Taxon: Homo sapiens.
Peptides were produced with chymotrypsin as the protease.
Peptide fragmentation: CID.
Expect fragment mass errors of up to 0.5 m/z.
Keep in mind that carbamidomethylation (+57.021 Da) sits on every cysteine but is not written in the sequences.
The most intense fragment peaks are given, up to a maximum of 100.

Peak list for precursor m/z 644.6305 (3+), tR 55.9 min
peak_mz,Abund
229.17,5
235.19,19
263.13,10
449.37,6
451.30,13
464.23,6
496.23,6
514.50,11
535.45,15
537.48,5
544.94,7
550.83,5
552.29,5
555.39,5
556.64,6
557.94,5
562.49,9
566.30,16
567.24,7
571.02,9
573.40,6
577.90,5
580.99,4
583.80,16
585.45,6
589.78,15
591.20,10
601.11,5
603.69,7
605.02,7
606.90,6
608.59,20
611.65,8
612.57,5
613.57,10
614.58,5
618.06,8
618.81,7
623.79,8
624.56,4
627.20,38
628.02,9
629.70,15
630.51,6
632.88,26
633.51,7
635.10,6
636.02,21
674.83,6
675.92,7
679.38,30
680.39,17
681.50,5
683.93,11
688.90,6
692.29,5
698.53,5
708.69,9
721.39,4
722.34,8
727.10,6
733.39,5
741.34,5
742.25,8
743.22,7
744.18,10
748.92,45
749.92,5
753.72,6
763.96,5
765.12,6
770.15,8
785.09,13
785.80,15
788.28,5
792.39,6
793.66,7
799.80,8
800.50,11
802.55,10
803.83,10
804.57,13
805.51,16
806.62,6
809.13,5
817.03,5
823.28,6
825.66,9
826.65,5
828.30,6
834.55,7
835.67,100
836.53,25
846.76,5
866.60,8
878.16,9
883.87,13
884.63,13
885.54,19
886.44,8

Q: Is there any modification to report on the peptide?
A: No, none to report.

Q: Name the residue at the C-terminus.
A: Phenylalanine, written F.

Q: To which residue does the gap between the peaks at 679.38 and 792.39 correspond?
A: The residue matching the gap of 113.01 is leucine or isoleucine (L/I), residue mass 113.08.

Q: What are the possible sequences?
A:
1. YVATRDNCCILDERF (prob. 0.99)

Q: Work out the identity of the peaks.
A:
835.67: y13++
748.92: y11++
627.20: b10++
679.38: y5
235.19: a2
680.39: y5 isotope
566.30: y4
883.87: b14++
451.30: y3
683.93: b11++
591.20: b5
263.13: b2
571.02: b9++
567.24: y4 isotope
792.39: y6

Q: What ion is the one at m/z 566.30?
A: The signal at m/z 566.30 corresponds to y4, namely the last 4 residues (DERF), charge 1+.

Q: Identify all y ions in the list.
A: y3, y4, y5, y6, y11 and y13.